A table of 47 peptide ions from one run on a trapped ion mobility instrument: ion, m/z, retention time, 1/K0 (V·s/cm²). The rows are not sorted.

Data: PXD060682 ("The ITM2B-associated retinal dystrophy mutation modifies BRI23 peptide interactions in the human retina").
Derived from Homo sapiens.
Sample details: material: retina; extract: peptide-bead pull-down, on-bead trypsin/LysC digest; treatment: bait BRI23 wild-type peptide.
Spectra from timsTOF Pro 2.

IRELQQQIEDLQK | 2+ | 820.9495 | 23.9 min | 1.080
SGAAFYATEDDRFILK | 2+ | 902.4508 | 31.1 min | 1.180
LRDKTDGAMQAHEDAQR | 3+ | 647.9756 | 6.1 min | 0.892
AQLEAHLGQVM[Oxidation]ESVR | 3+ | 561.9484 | 29.7 min | 0.840
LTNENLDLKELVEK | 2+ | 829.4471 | 30.5 min | 1.111
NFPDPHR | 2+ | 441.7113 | 9.4 min | 0.773
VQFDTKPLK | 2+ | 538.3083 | 14.7 min | 0.889
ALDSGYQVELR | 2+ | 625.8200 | 22.8 min | 0.935
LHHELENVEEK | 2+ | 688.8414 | 7.9 min | 1.005
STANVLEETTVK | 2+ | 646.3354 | 19.1 min | 0.937
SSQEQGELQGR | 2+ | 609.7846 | 7.0 min | 0.881
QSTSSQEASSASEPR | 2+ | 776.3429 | 5.8 min | 0.987
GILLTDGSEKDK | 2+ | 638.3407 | 14.3 min | 0.984
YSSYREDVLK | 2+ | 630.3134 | 13.3 min | 0.940
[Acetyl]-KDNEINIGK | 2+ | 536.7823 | 15.8 min | 0.855
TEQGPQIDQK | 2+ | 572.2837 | 8.0 min | 0.874
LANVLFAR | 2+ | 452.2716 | 27.6 min | 0.815
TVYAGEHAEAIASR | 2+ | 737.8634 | 12.0 min | 1.039
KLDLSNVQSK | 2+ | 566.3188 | 12.6 min | 0.905
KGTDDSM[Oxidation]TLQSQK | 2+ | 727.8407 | 8.4 min | 0.991
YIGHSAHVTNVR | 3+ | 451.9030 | 7.2 min | 0.808
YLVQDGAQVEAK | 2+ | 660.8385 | 15.0 min | 0.966
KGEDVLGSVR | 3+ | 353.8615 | 13.0 min | 0.750
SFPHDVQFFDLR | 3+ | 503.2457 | 35.6 min | 0.798
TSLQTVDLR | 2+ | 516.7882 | 18.7 min | 0.858
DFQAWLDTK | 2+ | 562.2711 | 33.7 min | 0.888
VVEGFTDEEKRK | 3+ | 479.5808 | 9.3 min | 0.751
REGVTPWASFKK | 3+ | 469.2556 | 19.0 min | 0.788
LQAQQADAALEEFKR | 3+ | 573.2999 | 26.6 min | 0.879
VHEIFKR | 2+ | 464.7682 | 7.8 min | 0.803
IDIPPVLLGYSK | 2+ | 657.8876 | 40.1 min | 0.962
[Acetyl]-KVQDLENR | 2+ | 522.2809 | 6.6 min | 0.855
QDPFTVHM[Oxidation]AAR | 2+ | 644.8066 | 13.6 min | 0.967
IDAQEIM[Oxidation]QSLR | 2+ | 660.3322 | 37.8 min | 0.943
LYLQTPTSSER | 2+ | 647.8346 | 18.5 min | 0.958
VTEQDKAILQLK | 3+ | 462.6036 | 20.5 min | 0.786
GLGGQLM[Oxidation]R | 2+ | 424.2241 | 11.3 min | 0.761
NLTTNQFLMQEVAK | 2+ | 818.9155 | 33.0 min | 1.077
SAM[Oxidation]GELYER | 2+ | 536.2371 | 17.4 min | 0.859
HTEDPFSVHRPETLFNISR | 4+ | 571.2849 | 29.8 min | 0.877
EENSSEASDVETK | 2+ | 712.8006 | 6.5 min | 0.925
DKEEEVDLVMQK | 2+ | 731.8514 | 20.1 min | 1.004
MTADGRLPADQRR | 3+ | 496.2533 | 8.4 min | 0.789
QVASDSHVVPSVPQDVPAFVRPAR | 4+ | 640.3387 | 30.3 min | 0.960
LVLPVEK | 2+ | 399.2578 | 22.2 min | 0.757
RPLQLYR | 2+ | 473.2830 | 13.2 min | 0.830
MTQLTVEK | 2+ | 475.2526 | 12.9 min | 0.815